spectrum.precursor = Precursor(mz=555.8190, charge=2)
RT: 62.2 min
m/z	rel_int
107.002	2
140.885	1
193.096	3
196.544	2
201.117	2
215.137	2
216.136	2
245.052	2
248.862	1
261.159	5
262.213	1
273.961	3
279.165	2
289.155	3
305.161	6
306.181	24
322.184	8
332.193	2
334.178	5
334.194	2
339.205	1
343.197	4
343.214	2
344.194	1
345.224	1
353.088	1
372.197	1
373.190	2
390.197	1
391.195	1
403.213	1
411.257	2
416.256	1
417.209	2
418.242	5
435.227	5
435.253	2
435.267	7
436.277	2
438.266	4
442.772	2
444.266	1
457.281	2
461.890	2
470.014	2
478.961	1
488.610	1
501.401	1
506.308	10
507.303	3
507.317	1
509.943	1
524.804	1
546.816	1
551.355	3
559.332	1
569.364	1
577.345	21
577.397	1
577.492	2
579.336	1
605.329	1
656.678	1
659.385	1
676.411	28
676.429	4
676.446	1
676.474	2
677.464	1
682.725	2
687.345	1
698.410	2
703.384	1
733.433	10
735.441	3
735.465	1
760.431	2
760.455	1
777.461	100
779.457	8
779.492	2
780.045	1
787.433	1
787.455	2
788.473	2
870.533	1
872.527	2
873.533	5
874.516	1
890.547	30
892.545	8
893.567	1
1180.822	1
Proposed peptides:
1. [+57.0215]-YLTVAAIFR	probable
Modified residues: carbamidomethylation on the N-terminus; Error: +0.1 ppm; Intensity explained: 67%; Cleavages seen: 7 of 8; Order not shown by the fragments: F8-R9
Assigned peaks: y2 at 322.184; y3 at 435.267; y4 at 506.308; y5 at 577.345; y6 at 676.411; y7 at 777.461; y8 at 890.547; b2 at 334.178; b3 at 435.227; b5 at 605.329; y2-NH3 at 305.161; y3-NH3 at 418.242; y6-NH3 at 659.385; y7-NH3 at 760.431; y8-H2O at 872.527; y8-NH3 at 873.533; b3-H2O at 417.209; a1 at 193.096; a2 at 306.181; precursor-H2O^2 at 546.816; internal LT at 215.137; internal IF at 261.159; internal TVAA at 343.197

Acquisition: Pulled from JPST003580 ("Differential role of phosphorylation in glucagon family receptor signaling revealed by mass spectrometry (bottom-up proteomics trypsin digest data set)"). The biological material was derived from Homo sapiens. FreeStyle 293-F lysates; anti-FLAG (or streptavidin) enrichment on AssayMap Bravo; reduction, alkylation, trypsin/Lys-C digest; nanoElute C18 80 min gradient on timsTOF Pro, DDA-PASEF and DIA-PASEF; Mascot search and Skyline quantification. Sample conditions: strain: FreeStyle 293-F; material: cells; treatment: GIP (1-42); dose: 1 µM; time: 10 min. Peptides were produced with trypsin as the protease.